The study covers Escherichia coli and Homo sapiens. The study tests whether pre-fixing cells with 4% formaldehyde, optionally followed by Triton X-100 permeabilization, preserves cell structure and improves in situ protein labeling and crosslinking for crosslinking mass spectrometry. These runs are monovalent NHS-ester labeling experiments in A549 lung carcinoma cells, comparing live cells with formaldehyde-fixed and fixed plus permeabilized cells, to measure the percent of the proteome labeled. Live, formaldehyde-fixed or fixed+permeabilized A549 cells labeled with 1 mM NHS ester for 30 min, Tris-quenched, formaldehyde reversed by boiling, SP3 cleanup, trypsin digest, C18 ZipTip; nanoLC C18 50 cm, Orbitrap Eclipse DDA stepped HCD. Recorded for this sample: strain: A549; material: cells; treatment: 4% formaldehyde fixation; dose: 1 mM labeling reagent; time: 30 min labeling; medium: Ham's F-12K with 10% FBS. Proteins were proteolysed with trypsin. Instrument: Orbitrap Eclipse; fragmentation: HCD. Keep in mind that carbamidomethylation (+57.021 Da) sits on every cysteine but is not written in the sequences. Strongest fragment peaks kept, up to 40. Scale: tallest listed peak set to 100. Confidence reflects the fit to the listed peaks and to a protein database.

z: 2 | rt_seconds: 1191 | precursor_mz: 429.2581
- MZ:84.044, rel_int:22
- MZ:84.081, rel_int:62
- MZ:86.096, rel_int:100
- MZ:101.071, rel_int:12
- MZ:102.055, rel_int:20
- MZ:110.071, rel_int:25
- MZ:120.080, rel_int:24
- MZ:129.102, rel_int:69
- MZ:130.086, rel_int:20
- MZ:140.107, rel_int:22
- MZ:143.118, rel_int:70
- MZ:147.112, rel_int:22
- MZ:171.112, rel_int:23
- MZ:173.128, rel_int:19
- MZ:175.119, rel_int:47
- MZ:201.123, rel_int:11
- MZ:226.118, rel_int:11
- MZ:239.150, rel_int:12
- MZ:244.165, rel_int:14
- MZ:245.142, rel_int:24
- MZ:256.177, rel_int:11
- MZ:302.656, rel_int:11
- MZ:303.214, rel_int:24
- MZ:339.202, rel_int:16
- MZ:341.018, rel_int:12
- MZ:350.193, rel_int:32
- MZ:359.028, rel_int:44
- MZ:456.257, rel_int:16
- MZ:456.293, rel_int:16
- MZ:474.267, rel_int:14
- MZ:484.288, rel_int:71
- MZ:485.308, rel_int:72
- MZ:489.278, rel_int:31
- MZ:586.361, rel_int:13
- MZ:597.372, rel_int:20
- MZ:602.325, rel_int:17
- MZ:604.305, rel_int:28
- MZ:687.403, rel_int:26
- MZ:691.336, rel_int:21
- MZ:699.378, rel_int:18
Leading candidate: AVTTPGK[+56.0262]K (highly likely)
Modified residues: propionylation on K7; Chemical formula: C38H68N10O12; Bonds covered: 4 of 7; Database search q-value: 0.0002; Protein match: Nucleolin (NCL, P19338); Residues: 103-110
Fragment annotation: imm. K-NH3 = 84.081 | y1-H2O+ = 129.102 | y1-NH3+ = 130.086 | a2+ = 143.118 | y1+ = 147.112 | b2+ = 171.112 | a3+ = 244.165 | internal PGK[+56.0262] = 339.202 | y4+ = 485.308 | y5+ = 586.361 | y6+ = 687.403